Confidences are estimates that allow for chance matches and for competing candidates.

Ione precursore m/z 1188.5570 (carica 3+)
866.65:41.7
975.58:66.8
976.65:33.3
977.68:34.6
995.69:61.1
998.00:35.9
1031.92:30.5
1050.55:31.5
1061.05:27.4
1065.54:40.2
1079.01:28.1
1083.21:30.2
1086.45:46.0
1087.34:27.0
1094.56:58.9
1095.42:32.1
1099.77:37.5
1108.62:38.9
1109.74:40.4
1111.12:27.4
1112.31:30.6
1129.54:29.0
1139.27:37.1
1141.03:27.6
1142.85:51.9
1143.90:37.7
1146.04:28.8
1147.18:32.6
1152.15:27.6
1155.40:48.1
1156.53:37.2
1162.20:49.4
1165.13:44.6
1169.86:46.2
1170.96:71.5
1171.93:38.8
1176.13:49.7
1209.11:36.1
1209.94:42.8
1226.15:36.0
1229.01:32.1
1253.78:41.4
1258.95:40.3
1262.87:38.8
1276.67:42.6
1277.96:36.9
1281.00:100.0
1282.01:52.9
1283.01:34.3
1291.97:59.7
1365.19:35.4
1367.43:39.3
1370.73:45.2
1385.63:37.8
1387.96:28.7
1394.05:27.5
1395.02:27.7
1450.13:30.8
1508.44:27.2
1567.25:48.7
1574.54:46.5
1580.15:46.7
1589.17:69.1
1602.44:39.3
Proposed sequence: TDLTGGEGHFTAEQGADTPVWLATLEAEDYPSGK
How sure: good
Mods: none
Chemical formula: C156H231N39O57
Theoretical neutral mass: 3562.6376 Da
Share of listed intensity explained: 26%
Bond coverage: 10 of 33
Fragment ions:
mz,ion
866.65,y8+
995.69,y9+
1086.45,b21++
1142.85,b22++
1209.94,y11+
1229.01,b24++
1281.00,y12+
1282.01,y12+ isotope
1385.63,b27++
1394.05,y13+
1395.02,y13+ isotope
1450.13,b28++
1580.15,y14+
1589.17,b30++

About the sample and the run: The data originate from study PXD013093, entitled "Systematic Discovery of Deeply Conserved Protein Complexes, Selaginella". Sample species: Selaginella moellendorffii. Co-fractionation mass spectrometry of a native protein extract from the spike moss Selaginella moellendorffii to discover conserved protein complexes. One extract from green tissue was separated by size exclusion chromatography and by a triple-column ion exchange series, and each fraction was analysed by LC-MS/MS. Recorded for this sample: run type: fraction series; material: green tissue; extract: native protein extract, size exclusion chromatography; fraction: SEC fraction 06. The peptides result from digestion with trypsin. Instrument used: Orbitrap Fusion Lumos. Fragments were measured at unit resolution, so match them within 0.5 m/z.